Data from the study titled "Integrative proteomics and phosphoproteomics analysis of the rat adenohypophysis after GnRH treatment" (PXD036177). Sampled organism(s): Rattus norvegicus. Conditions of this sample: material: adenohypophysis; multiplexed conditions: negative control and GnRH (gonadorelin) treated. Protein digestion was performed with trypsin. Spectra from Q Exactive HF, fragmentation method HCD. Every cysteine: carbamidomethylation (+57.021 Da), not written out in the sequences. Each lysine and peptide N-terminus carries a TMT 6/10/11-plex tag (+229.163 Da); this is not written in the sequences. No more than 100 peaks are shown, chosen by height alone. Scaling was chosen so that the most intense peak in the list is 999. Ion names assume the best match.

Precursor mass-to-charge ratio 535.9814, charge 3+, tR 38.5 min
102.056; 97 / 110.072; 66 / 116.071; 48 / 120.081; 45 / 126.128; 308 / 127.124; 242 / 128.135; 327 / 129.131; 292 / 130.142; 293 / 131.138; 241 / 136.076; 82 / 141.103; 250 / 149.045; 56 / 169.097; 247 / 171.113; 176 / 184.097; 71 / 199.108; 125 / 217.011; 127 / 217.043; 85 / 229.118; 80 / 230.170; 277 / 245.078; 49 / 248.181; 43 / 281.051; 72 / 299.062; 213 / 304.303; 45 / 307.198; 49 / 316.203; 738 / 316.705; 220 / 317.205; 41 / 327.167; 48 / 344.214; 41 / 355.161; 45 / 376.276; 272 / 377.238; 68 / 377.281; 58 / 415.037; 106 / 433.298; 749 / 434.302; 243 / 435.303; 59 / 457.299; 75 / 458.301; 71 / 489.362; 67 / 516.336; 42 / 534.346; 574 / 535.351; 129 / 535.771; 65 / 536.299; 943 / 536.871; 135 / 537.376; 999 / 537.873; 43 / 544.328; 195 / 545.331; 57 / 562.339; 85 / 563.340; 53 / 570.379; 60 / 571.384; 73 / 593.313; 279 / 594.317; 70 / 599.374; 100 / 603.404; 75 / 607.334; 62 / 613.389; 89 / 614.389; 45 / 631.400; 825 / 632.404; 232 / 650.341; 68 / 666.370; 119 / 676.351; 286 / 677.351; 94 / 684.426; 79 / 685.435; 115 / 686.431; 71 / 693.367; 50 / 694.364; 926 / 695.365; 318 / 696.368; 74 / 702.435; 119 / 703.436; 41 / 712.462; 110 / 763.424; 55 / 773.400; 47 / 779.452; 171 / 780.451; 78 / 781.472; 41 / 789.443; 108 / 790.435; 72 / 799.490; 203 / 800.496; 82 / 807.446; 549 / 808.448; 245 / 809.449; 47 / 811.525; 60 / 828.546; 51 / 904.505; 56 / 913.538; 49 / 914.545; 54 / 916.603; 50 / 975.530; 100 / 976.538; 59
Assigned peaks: 694.364 -> b4 | 631.400 -> y4 | 433.298 -> y2 | 316.203 -> y4++ | 534.346 -> y3 | 807.446 -> b5 | 128.135 -> reporter ion | 695.365 -> b4 isotope | 126.128 -> reporter ion | 130.142 -> reporter ion | 129.131 -> reporter ion | 676.351 -> b4-H2O | 593.313 -> b3 | 230.170 -> tag ion | 376.276 -> y1 | 141.103 -> PA-CO internal | 169.097 -> PA internal | 808.448 -> b5 isotope | 434.302 -> y2 isotope | 127.124 -> reporter ion | 131.138 -> reporter ion | 632.404 -> y4 isotope | 316.705 -> y4++ isotope | 799.490 -> y6 | 171.113 -> PT-CO internal | 779.452 -> a5 | 535.351 -> y3 isotope | 199.108 -> PT internal | 666.370 -> a4 | 702.435 -> y5 | 789.443 -> b5-H2O | 975.530 -> b7 | 102.056 -> immonium E | 677.351 -> b4-H2O isotope | 613.389 -> y4-H2O | 800.496 -> y6 isotope | 684.426 -> y5-H2O | 780.451 -> a5 isotope | 696.368 -> b4 2nd isotope | 594.317 -> b3 isotope | 377.238 -> b1 | 976.538 -> b7 isotope | 435.303 -> y2 2nd isotope | 377.281 -> y1 isotope | 904.505 -> b6 | 307.198 -> y4-H2O++ | 327.167 -> APTG internal | 809.449 -> b5 2nd isotope | 614.389 -> y4-H2O isotope | 120.081 -> immonium F | 516.336 -> y3-H2O | 781.472 -> y6-H2O | 317.205 -> y4++ 2nd isotope | 703.436 -> y5 isotope
Candidate sequences:
1) FSETIPAPTGK (99%)
PTMs: only the fixed ones
Monoisotopic mass: 1604.9180 Da
Matched intensity: 69%
Bonds covered: 9 of 10
Protein: Somatotropin (Gh1, P01244)
Protein's organism: Rattus norvegicus
Neutral mass: 1604.922 Da
Peptide ends: one end was not made by the enzyme
Residues whose order the peaks leave open: S2-E3